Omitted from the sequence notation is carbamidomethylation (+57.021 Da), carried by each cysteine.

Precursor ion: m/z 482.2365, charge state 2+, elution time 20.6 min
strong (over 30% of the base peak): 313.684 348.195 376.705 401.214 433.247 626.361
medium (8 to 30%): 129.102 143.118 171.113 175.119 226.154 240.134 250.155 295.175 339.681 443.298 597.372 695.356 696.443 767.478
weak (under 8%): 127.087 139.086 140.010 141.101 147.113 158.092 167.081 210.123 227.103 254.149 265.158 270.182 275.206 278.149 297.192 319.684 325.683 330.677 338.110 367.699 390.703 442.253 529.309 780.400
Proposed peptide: LGS(ph)PKPER
Assignment confidence: 0.99
Modified residues: phosphorylation on S3
Formula: C38H67N12O15P
Precursor error: -0.2 ppm
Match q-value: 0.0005
Protein: Zinc finger CCCH domain-containing protein 18 (ZC3H18, Q86VM9)
Position in protein: 866-873
Species: Homo sapiens
Fragment annotation: 433.25 p-H3PO4^2, 401.21 y3, 348.20 y6-H3PO4^2, 626.36 y5, 376.71 y7-H3PO4^2, 313.68 y5^2, 240.13 b3-H3PO4, 143.12 a2, 171.11 b2, 175.12 y1, 226.15 int(PK), 529.31 y4, 338.11 b3, 265.16 y4^2, 227.10 int(PE), 158.09 y1-NH3

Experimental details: The analysed material came from Homo sapiens. Sample details: material: cancer cell line. The sample was digested using trypsin. MS used: Q Exactive Plus.